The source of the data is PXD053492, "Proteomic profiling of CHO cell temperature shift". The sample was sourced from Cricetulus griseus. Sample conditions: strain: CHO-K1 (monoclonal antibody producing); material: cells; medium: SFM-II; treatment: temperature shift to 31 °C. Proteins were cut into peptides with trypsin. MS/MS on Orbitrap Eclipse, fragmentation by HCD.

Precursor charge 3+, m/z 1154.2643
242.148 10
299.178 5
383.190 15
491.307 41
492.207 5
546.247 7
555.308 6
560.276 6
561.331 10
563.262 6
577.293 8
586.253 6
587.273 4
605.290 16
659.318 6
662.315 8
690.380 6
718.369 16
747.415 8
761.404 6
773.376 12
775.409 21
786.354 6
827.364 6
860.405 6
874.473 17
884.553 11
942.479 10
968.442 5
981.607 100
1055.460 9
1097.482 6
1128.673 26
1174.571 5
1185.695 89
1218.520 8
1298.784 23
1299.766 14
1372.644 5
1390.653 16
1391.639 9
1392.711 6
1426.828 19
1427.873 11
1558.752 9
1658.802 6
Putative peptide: LYAEGAIGPSTNESPGIDYVQIGFPPLLSIVSR (confidence 0.90)
Modifications: none
Chemical formula: C158H246N38O49
Calculated monoisotopic mass: 3459.7926 Da
Share of listed intensity explained: 64%
Backbone bonds with an ion: 11 of 32
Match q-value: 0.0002
Protein match: Gem-associated protein 2 (Gemin2, G3HGF8)
Residues: 142-174
Species: Cricetulus griseus
Neutral mass: 3459.771 Da
Marked peaks:
- 561.331: y5+
- 884.553: y8+
- 981.607: y9+
- 491.307: y9++
- 1128.673: y10+
- 1185.695: y11+
- 1298.784: y12+
- 1426.828: y13+
- 605.290: b6+
- 718.369: b7+
- 1174.571: b12+
- 1390.653: b14+
- 1372.644: b14-H2O+
- 577.293: a6+
- 690.380: a7+
- 242.148: int(QI)
- 383.190: int(PGID)